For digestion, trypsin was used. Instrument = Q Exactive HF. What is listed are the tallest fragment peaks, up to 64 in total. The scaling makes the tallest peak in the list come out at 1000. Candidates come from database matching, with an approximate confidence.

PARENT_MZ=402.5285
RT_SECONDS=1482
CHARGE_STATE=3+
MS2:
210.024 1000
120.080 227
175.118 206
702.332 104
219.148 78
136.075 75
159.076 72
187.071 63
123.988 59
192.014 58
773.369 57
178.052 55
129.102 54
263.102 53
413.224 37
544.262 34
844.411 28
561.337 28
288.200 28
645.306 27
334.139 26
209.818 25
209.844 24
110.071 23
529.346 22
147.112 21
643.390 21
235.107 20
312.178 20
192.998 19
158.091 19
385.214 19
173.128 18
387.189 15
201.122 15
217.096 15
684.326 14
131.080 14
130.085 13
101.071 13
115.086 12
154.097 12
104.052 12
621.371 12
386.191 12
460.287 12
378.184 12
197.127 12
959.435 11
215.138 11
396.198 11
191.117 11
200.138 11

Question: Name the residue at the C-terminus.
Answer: R = arginine.

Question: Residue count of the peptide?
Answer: The peptide is 11 residues long.

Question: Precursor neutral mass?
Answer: Multiplying (m/z − 1.00728) by 3 gives a neutral mass of 1204.564 Da.

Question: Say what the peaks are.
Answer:
104.052: imm. M
110.071: imm. H
120.080: imm. F
158.091: y1-17
175.118: y1
219.148: a2
312.178: y2
334.139: int FDA
378.184: y7-18^2
387.189: y7^2
396.198: y3-17
413.224: y3
544.262: y4
645.306: y5
684.326: y6-18
702.332: y6
773.369: y7
844.411: y8
959.435: y9

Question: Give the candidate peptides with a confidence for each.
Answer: VFDAAGTMTHR (confidence 0.99)

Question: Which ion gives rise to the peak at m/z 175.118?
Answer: At m/z 175.118 the ion is y1, which denotes the last residue (R), charge 1+.

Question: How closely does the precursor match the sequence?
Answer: Against the calculated m/z of 402.5292, the error is -1.8 ppm.

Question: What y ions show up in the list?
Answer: y1, y2, y3, y4, y5, y6, y7, y8 and y9.